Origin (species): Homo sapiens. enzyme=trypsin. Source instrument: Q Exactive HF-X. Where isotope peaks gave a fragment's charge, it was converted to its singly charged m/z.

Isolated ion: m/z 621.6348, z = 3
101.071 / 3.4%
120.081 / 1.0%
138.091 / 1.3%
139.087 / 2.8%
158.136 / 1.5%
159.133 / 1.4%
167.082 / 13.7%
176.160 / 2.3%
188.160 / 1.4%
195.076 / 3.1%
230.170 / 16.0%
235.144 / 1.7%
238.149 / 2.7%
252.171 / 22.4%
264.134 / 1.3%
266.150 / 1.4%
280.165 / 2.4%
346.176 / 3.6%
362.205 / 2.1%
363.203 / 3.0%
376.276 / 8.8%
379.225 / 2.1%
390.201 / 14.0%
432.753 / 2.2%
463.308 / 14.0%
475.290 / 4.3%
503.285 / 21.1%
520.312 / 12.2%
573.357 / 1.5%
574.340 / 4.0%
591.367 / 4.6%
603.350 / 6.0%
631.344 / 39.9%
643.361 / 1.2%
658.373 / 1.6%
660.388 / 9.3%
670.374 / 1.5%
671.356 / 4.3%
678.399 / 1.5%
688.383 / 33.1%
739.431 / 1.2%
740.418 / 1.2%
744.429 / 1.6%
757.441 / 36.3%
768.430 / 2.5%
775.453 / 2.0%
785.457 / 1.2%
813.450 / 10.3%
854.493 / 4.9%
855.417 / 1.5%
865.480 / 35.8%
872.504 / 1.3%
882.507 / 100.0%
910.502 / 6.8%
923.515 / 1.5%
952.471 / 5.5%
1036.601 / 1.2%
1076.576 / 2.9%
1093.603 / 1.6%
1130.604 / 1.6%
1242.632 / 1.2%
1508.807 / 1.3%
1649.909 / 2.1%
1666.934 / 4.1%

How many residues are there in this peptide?
Peptide length = 11 residues.

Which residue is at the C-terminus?
K = lysine.

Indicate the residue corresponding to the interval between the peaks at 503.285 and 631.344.
The distance between the peaks is 128.059, which fits the residue mass of glutamine (Q), 128.059.

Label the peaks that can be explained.
101.07 [immonium Q] | 230.17 [intact tag] | 362.21 [a1+] | 376.28 [y1+] | 379.23 [y5-H3PO4++] | 390.20 [b1+] | 463.31 [y2+] | 475.29 [a2+] | 503.29 [b2+] | 573.36 [y3-H2O+] | 574.34 [y3-NH3+] | 591.37 [y3+] | 603.35 [a3+] | 631.34 [b3+] | 660.39 [y4-H3PO4+] | 744.43 [b4+] | 757.44 [y5-H3PO4+] | 813.45 [b5-H3PO4+] | 854.49 [y6-H3PO4+] | 855.42 [y5+] | 910.50 [b6-H3PO4+] | 952.47 [y6+]

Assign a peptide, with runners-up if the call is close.
[TMT6plex]-C[Carbamidomethyl]LQLS[Phospho]PPS[Phospho]QSK[TMT6plex]
Confidence: firm, 99%

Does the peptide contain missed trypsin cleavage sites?
Missed sites: 0.

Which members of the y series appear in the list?
y1, y2, y3, y5 and y6.

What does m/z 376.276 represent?
m/z 376.276 = y1+; the last residue (K), charge 1+.

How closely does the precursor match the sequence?
The mass error is +0.5 ppm, as the calculated m/z is 621.6345.